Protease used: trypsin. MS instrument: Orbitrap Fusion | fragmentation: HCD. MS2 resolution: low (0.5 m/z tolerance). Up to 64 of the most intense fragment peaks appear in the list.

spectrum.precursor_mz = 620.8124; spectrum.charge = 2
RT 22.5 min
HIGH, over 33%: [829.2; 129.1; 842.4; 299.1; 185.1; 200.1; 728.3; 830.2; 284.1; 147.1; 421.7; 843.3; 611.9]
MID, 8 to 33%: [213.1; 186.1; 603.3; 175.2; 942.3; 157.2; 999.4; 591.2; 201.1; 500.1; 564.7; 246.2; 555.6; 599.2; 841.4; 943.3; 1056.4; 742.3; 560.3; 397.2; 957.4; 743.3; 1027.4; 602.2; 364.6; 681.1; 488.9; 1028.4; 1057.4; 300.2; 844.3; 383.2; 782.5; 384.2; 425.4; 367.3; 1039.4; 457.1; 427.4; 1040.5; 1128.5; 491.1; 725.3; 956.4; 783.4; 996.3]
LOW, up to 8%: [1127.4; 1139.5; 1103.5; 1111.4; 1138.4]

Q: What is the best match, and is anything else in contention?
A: LANISDDDLHK
Estimated probability: 99%
Alternative assignments: n/a

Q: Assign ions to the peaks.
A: 147.1 is y1, 284.1 is y2, 397.2 is y3, 742.3 is y6, 829.2 is y7, 942.3 is y8, 1056.4 is y9, 1127.4 is y10, 185.1 is b2, 299.1 is b3, 957.4 is b9, 129.1 is y1-H2O, 725.3 is y6-NH3, 1039.4 is y9-NH3, 157.2 is a2, 611.9 is prec-H2O^2, 830.2 is y7 iso1, 943.3 is y8 iso1, 1057.4 is y9 iso1

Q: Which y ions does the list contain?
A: y1, y2, y3, y6, y7, y8, y9 and y10.